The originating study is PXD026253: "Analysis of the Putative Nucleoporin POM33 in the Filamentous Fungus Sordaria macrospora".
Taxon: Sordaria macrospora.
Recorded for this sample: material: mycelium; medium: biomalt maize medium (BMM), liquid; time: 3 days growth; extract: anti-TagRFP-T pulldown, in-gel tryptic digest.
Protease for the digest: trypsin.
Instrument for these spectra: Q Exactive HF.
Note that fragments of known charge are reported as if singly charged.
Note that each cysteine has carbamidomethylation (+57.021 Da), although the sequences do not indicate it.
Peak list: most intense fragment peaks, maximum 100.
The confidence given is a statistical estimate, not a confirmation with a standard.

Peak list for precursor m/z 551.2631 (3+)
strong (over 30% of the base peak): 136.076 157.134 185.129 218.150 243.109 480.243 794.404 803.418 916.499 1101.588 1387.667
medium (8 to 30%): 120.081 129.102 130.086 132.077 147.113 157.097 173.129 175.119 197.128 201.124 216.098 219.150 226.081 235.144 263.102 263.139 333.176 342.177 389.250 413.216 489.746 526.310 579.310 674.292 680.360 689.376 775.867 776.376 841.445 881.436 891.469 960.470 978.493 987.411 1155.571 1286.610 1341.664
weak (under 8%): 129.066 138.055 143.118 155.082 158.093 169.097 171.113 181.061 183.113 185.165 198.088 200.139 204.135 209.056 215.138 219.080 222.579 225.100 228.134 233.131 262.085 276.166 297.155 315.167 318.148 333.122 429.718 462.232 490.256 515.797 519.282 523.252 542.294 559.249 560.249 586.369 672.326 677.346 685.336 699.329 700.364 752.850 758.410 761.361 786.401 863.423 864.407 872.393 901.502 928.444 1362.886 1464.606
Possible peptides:
#1 NQVAM(ox)NPSNTVFDAK (very strong, 99%)
Mods: oxidation on M5; Monoisotopic mass: 1650.7672 Da; Error: +0.2 ppm; Intensity explained: 35%; Cleavages seen: 13 of 14; Protein: Heat shock protein 70 (SMACR_08900, A0A8S8ZGZ7); Species: Sordaria macrospora; Neutral mass: 1650.767 Da; Stretches of unproven order: N1-Q2
Peak identities: 120.081 (imm. F), 129.102 (y1-H2O), 130.086 (y1-NH3), 147.113 (y1), 200.139 (y2-H2O), 201.124 (y2-NH3), 218.150 (y2), 225.100 (b2-H2O), 226.081 (b2-NH3), 243.109 (b2), 315.167 (y3-H2O), 318.148 (internal-VAM(ox)), 333.122 (internal-AM(ox)N), 333.176 (y3), 342.177 (b3), 413.216 (b4), 462.232 (y4-H2O), 480.243 (y4), 489.746 (y9++), 560.249 (b5), 579.310 (y5), 674.292 (b6), 680.360 (y6), 794.404 (y7), 863.423 (y8-H2O), 864.407 (y8-NH3), 881.436 (y8), 960.470 (y9-H2O), 978.493 (y9)